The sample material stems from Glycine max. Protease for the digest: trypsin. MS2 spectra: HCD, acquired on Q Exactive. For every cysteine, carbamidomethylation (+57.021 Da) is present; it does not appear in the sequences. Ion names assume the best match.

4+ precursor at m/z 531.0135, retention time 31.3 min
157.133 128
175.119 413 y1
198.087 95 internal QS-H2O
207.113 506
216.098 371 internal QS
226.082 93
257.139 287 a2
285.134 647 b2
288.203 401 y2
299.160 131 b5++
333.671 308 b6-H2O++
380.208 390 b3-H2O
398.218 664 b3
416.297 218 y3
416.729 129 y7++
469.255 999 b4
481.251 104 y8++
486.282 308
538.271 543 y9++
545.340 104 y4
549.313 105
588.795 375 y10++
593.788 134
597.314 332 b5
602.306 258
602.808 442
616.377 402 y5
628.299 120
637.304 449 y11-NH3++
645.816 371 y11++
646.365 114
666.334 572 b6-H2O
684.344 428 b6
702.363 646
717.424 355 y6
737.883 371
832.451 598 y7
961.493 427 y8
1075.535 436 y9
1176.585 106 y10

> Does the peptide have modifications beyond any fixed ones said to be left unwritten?
No modifications to list.

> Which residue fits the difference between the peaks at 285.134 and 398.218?
Difference 113.084, in line with leucine or isoleucine (L/I) (residue mass 113.084).

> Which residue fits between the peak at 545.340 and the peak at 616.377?
The spacing of 71.037 matches alanine (A), whose residue mass is 71.037.

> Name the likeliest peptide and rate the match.
HFLAQSFNTNEDTAEKLR (prob. 0.99)

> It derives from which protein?
Glycinin G5 (GY5, P04347), residues 235 to 252 (other genes whose proteins hold it: 1).

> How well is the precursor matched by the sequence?
Error -1.8 ppm vs. calculated m/z 531.0144.